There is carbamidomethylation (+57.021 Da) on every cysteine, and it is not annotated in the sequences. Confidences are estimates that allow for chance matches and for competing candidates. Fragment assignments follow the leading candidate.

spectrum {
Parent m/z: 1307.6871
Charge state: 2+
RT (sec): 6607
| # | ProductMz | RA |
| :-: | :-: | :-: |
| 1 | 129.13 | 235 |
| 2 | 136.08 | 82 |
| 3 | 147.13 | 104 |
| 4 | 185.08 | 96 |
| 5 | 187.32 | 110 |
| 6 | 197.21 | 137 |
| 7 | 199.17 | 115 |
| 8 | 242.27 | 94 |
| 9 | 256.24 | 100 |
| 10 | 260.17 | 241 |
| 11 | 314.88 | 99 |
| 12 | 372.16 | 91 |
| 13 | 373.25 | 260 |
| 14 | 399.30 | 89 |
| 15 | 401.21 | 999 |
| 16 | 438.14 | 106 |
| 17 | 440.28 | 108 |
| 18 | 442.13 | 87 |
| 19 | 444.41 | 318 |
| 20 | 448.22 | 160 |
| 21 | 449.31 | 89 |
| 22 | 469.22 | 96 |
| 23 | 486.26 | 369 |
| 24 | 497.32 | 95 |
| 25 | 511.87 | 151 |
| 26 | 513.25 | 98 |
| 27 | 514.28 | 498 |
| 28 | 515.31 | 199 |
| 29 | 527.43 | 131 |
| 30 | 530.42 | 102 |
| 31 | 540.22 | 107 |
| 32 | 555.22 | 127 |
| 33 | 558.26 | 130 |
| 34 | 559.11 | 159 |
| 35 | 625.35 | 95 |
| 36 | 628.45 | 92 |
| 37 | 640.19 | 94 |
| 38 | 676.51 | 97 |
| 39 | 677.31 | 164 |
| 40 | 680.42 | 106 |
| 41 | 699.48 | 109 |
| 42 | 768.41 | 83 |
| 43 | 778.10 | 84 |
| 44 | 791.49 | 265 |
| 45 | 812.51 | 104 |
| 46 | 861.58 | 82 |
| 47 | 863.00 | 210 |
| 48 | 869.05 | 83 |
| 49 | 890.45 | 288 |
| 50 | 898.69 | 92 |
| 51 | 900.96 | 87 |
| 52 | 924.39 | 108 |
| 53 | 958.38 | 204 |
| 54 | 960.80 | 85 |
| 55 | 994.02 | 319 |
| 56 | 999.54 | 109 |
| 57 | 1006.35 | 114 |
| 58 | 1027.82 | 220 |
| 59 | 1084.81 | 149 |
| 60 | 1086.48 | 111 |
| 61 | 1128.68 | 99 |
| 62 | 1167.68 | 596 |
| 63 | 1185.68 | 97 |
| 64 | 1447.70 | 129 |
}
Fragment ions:
y1 +K	147.13
y2 +L	260.17
y3 +L	373.25
y4 +A	444.41
y5 +A	515.31
y6 +L	628.45
y7 +A	699.48
y10 +NAD	999.54
y12 +PA	1167.68
y17^2+	863.00
b2 +(+26)-LG	197.21
b4 +FG	401.21
b5 +I	514.28
b6 +Y	677.31
b7 +N	791.49
b8 +V	890.45
b10 +HT	1128.68
b11 +G	1185.68
b13 +FD	1447.70
b17^2+	900.96
b19^2+ +DA	994.02
y1-H2O	129.13
y2-H2O	242.27
y5-H2O	497.32
a5	486.26
Y immonium	136.08
Candidate: (+26)-LGFGIYNVHTGFDPANADALAALLK
Chance of being right: 0.90
Precursor error: +0.2 ppm
Cleavages seen: 18 of 24
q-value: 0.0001
Measured neutral mass: 2613.360 Da
Stretches of unproven order: L1-G2, F3-G4, H9-T10, F12-D13, P14-A15, N16-A17

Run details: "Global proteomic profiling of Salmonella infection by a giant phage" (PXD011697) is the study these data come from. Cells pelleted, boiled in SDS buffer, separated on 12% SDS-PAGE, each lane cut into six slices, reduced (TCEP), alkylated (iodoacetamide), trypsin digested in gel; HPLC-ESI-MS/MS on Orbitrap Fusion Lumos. Experimental condition: organism: Salmonella enterica serovar Typhimurium; material: cells; medium: M9CA medium with glucose. The proteins underwent trypsin digestion. The experiment used Orbitrap Fusion Lumos as its mass spectrometer. The fragment scans are low resolution (about ±0.5 m/z).